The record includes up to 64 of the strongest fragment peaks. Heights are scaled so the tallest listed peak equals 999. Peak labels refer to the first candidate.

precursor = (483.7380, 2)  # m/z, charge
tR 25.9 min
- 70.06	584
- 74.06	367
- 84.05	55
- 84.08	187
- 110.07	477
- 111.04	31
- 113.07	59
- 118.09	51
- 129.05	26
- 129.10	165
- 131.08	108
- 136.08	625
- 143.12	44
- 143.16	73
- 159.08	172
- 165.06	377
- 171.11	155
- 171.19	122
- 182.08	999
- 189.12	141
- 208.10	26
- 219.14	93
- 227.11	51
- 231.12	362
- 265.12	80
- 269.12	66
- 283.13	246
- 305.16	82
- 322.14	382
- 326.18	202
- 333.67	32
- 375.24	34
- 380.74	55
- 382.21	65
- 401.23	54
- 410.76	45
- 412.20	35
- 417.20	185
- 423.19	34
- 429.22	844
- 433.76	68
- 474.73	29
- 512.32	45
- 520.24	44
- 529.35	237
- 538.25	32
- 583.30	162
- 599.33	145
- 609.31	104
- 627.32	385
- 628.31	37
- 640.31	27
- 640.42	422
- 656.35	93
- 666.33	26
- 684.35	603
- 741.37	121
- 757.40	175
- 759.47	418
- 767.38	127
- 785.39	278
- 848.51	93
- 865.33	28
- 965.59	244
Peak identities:
182.08 y1
283.13 y2
538.25 y5
429.22 b4
627.32 b6
684.35 b7
785.39 b8
265.12 y2-H2O
322.14 y3-H2O
423.19 y4-H2O
520.24 y5-H2O
412.20 b4-NH3
609.31 b6-H2O
305.16 b6-H2O++
666.33 b7-H2O
333.67 b7-H2O++
767.38 b8-H2O
401.23 a4
599.33 a6
656.35 a7
757.40 a8
474.73 p-H2O++
131.08 TG-CO internal
159.08 TG internal
269.12 GNP internal
70.06 imm P
74.06 imm T
136.08 imm Y
Candidates, best first:
1) RTGNPTGTY, 0.99
Calculated mass: 965.4567 Da; Precursor mass error: +4.9 ppm; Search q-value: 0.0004; Protein match: Probable ATP-dependent RNA helicase DDX5 (DDX5, P17844); Measured neutral mass: 965.461 Da; Stretches of unproven order: R1-N4, P5-T6
Looks chimeric with: ERLIKHAV/2 at m/z 483.30, with y1 118.09, y2 189.12, y3 326.18, b4 512.32, b5 640.42, b7 848.51

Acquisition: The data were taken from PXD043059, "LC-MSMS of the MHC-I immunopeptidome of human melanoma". Taxonomy: Homo sapiens. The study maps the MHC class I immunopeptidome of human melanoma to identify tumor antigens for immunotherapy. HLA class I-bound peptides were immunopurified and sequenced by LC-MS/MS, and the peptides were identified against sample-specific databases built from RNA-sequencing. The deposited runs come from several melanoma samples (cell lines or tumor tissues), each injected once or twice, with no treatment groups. The sample: extract: MHC class I immunoprecipitated peptides. No protease was added before measurement. Acquisition was done on orbitrap.